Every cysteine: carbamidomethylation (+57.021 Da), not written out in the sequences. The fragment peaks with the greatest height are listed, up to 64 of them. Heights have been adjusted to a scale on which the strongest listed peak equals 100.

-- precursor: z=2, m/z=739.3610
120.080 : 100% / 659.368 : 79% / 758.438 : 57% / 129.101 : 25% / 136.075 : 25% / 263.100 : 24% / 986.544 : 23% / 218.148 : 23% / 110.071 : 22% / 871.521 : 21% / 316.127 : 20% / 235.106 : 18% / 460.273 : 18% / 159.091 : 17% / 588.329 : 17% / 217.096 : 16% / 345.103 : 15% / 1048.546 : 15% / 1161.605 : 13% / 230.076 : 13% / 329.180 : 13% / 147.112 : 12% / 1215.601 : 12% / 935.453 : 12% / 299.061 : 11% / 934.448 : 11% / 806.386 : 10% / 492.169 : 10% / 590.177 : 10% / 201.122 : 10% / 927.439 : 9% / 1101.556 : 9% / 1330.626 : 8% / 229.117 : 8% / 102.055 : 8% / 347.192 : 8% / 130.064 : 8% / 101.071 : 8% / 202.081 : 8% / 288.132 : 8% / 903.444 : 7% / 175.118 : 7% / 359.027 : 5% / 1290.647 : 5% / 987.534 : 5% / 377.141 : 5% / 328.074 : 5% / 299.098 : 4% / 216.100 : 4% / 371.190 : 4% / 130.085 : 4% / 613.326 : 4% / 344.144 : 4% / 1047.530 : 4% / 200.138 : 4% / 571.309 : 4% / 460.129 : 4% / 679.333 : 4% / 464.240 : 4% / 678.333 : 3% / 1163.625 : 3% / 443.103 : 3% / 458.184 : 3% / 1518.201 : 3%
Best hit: FDNDDLVAQLEAK
How sure: near certain, 99%
Calculated mass: 1476.7096 Da; Precursor mass error: -1.5 ppm; Bonds covered: 12 of 12; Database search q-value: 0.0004; Protein: 4-hydroxy-3-methylbut-2-en-1-yl diphosphate synthase (flavodoxin) (ispG, Q9KTX1); Taxon: Vibrio cholerae; Residues whose order the peaks leave open: none
Fragment assignments:
120.080 : 100% immonium F / 659.368 : 79% y6 / 758.438 : 57% y7 / 129.101 : 25% y1-H2O / 136.075 : 25% n/a / 263.100 : 24% b2 / 986.544 : 23% y9 / 218.148 : 23% y2 / 110.071 : 22% n/a / 871.521 : 21% y8 / 316.127 : 20% n/a / 235.106 : 18% a2 / 460.273 : 18% y4 / 159.091 : 17% n/a / 588.329 : 17% y5 / 217.096 : 16% n/a / 345.103 : 15% internal DND / 1048.546 : 15% n/a / 1161.605 : 13% n/a / 230.076 : 13% internal DN / 329.180 : 13% y3-H2O / 147.112 : 12% y1 / 1215.601 : 12% y11 / 935.453 : 12% n/a / 299.061 : 11% n/a / 934.448 : 11% n/a / 806.386 : 10% n/a / 492.169 : 10% b4 / 590.177 : 10% b5-NH3 / 201.122 : 10% y2-NH3 / 927.439 : 9% n/a / 1101.556 : 9% y10 / 1330.626 : 8% y12 / 229.117 : 8% internal DL / 102.055 : 8% immonium E / 347.192 : 8% y3 / 130.064 : 8% n/a / 101.071 : 8% immonium Q / 202.081 : 8% internal DN-CO / 288.132 : 8% n/a / 903.444 : 7% n/a / 175.118 : 7% n/a / 359.027 : 5% n/a / 1290.647 : 5% n/a / 987.534 : 5% n/a / 377.141 : 5% b3 / 328.074 : 5% n/a / 299.098 : 4% n/a / 216.100 : 4% n/a / 371.190 : 4% internal QLE / 130.085 : 4% y1-NH3 / 613.326 : 4% n/a / 344.144 : 4% internal DDL / 1047.530 : 4% n/a / 200.138 : 4% y2-H2O / 571.309 : 4% y5-NH3 / 460.129 : 4% internal DNDD / 679.333 : 4% n/a / 464.240 : 4% n/a / 678.333 : 3% n/a / 1163.625 : 3% n/a / 443.103 : 3% n/a / 458.184 : 3% internal NDDL / 1518.201 : 3% n/a

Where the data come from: The sample was sourced from Vibrio cholerae O1 biovar El Tor str. N16961. Sample conditions: material: cell lysate immunoprecipitate; genotype: wild type with empty vector control; treatment: anti-FLAG pull-down; medium: LB; time: mid-log phase. Proteolysis was carried out with trypsin. Instrument and fragmentation method: Q Exactive Plus, HCD.